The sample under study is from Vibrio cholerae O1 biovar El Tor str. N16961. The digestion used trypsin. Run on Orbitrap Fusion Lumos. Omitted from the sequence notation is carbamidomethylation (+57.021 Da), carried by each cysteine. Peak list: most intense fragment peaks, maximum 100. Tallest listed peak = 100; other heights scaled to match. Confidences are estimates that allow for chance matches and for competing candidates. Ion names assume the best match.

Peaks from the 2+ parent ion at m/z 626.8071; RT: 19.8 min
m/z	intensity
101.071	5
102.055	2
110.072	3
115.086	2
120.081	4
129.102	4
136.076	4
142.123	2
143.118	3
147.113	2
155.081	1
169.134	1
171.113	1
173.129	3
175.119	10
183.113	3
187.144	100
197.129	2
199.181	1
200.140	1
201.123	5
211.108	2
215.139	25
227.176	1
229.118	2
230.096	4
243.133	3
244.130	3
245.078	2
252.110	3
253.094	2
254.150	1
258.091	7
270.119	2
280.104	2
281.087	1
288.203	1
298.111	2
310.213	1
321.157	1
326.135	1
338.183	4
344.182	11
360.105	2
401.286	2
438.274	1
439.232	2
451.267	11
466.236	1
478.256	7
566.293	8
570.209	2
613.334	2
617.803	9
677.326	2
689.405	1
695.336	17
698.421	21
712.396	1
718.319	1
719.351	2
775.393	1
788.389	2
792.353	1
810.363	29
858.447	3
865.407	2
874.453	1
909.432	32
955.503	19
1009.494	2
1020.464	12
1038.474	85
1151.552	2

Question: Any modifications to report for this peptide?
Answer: No, none to report.

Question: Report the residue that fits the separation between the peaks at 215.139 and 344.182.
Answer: The two peaks differ by 129.043; this matches glutamate (E), residue mass 129.043.

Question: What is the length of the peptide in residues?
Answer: 10 residues.

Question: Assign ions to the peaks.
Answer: 175.119 is y1 +R, 338.183 is y2 +Y, 451.267 is y3 +L, 566.293 is y4 +D, 695.336 is y5 +E, 810.363 is y6 +D, 909.432 is y7 +V, 1038.474 is y8 +E, 1151.552 is y9 +I, 215.139 is b2 +TI, 344.182 is b3 +E, 321.157 is y2-NH3, 677.326 is y5-H2O, 792.353 is y6-H2O, 1020.464 is y8-H2O, 197.129 is b2-H2O, 187.144 is a2, 617.803 is precursor-H2O++, 201.123 is internal-EV-CO, 211.108 is internal-EV-H2O, 229.118 is internal-EV, 243.133 is internal-IE, 245.078 is internal-DE, 360.105 is internal-DED, 102.055 is Imm-E, 136.076 is Imm-Y

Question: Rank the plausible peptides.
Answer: TIEVDEDLYR
Conf.: 0.99

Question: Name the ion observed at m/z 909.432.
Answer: m/z 909.432 is due to y7, that is, the last 7 residues (VDEDLYR), charge 1+.